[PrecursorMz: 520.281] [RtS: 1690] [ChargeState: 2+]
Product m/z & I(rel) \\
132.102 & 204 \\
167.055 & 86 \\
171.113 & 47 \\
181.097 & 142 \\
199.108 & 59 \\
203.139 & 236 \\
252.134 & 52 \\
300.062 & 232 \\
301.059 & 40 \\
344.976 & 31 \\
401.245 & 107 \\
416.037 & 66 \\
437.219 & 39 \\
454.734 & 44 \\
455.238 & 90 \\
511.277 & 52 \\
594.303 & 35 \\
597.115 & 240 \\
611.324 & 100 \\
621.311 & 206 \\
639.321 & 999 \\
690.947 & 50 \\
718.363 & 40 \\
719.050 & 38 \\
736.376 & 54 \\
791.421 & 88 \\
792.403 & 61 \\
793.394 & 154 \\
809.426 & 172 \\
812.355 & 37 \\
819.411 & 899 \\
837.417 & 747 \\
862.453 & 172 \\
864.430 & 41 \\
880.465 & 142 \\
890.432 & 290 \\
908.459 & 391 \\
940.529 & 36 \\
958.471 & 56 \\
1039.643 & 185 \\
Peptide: RPNSPSPTAL (prob. 99%)
PTMs: none | Calculated mass: 1038.5458 Da | Matched intensity: 70% | Protein: Serine/threonine-protein kinase tousled-like 1 (TLK1, Q9UKI8) | Location: 185-194 | Species: Homo sapiens | Measured neutral mass: 1038.547 Da
Assigned peaks:
  639.321 b6+
  819.411 b8-H2O+
  837.417 b8+
  908.459 b9+
  203.139 y2+
  621.311 b6-H2O+
  132.102 y1+
  809.426 a8+
  181.097 internal PT-H2O
  880.465 a9+
  401.245 y4+
  611.324 a6+
  455.238 b4+
  199.108 internal PT
  736.376 b7+
  511.277 prec-H2O++
  171.113 internal PT-CO
  454.734 b9++
  718.363 b7-H2O+

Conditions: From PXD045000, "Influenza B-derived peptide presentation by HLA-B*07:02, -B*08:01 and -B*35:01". Derived from Homo sapiens. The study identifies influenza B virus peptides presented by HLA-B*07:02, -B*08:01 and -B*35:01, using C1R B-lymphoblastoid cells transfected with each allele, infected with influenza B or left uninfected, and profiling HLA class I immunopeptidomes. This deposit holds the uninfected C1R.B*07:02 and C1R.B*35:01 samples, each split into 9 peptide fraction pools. Sample details: strain: C1R.B*07:02; material: B-lymphoblastoid cells; genotype: transfected with HLA-B*07:02; treatment: uninfected; extract: HLA class I peptides immunopurified with W6/32 antibody; fraction: pool 9. The samples were not digested with a protease. For these measurements the instrument was Q Exactive.